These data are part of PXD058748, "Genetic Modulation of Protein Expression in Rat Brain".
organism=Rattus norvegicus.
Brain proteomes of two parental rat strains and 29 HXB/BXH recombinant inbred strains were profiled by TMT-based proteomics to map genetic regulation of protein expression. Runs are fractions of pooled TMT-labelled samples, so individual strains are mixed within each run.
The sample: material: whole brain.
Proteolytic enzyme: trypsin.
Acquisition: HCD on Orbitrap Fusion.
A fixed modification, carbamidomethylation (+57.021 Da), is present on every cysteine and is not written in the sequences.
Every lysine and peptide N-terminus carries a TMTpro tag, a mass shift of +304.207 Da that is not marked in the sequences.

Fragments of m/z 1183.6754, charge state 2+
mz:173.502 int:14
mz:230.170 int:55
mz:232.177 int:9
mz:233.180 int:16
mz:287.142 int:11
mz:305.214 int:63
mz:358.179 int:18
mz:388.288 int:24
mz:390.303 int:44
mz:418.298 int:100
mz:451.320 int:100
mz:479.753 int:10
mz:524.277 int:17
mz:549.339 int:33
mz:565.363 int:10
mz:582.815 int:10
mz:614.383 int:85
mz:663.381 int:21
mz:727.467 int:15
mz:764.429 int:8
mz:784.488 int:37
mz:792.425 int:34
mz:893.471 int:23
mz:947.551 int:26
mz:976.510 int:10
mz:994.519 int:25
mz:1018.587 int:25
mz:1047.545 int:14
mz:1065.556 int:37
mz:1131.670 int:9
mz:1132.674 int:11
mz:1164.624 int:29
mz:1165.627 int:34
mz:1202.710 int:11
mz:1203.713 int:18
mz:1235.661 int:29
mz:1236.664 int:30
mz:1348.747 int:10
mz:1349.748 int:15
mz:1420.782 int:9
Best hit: LMNETTAVALAYGIYK - fairly confident, 90%
Chemical formula: C96[13C]14H178N20[15N]4O30S
Monoisotopic mass: 2365.3213 Da
Precursor error: +6.3 ppm
Bond coverage: 15 of 15
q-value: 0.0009
Observed mass: 2365.336 Da
Ions assigned: {"305.214": "whole tag", "390.303": "a1", "418.298": "b1", "451.320": "y1", "549.339": "b2", "614.383": "y2", "663.381": "b3", "727.467": "y3", "764.429": "a4", "784.488": "y4", "792.425": "b4", "893.471": "b5", "947.551": "y5", "976.510": "b6-H2O", "994.519": "b6", "1018.587": "y6", "1047.545": "b7-H2O", "1065.556": "b7", "1131.670": "y7", "1132.674": "y7+i", "1164.624": "b8", "1165.627": "b8+i", "1202.710": "y8", "1235.661": "b9", "1236.664": "b9+i", "1348.747": "b10", "1349.748": "b10+i"}